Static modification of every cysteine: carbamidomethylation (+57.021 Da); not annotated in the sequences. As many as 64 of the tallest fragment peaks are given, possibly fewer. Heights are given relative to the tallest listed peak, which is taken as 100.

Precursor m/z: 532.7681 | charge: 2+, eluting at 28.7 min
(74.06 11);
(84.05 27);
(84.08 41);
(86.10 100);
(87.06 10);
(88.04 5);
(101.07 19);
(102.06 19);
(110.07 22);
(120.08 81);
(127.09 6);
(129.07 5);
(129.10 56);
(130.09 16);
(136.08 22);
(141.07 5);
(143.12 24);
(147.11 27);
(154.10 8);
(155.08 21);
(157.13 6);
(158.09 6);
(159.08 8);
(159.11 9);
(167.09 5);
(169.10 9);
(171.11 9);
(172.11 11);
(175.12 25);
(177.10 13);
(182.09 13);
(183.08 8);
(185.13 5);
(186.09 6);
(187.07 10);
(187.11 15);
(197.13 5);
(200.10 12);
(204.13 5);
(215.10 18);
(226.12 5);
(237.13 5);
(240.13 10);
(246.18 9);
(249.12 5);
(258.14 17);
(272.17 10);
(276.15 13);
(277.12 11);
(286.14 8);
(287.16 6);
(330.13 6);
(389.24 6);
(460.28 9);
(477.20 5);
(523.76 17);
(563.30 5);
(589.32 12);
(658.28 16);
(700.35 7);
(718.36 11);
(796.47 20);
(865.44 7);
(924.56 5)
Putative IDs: {"QAFEEAIEK": "near certain, 99%"}
Modified residues: none; Molecular formula: C47H73N11O17; Mass error: +2.9 ppm; Explained intensity: 61%; Bond coverage: 7 of 8; Protein match: AAA+ ATPase domain-containing protein (PHATRDRAFT_41850, B7FUQ8); Position in protein: 214-222; Species: Phaeodactylum tricornutum; Neutral mass: 1063.522 Da
Peaks accounted for:
L/I immonium	86.10
F immonium	120.08
y1-H2O	129.10
K-NH3 immonium	84.08
E-H2O immonium	84.05
y1	147.11
a1	101.07
E immonium	102.06
prec-H2O(2+)	523.76
y2-H2O	258.14
b6-H2O	658.28
y1-NH3	130.09
y2	276.15
b2-H2O	182.09
y5	589.32
b2	200.10
y6	718.36
a2	172.11
int. FE	277.12
y4	460.28
b2-NH3	183.08
y6-H2O	700.35
y7	865.44
int. AI-CO	157.13
y3	389.24
int. AFEE	477.20
int. FE-CO	249.12
int. AI	185.13

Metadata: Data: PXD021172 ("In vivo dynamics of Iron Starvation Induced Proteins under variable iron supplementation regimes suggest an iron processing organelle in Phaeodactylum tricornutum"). Organism(s): Phaeodactylum tricornutum. Cleaved with trypsin. For these measurements the instrument was Q Exactive Plus.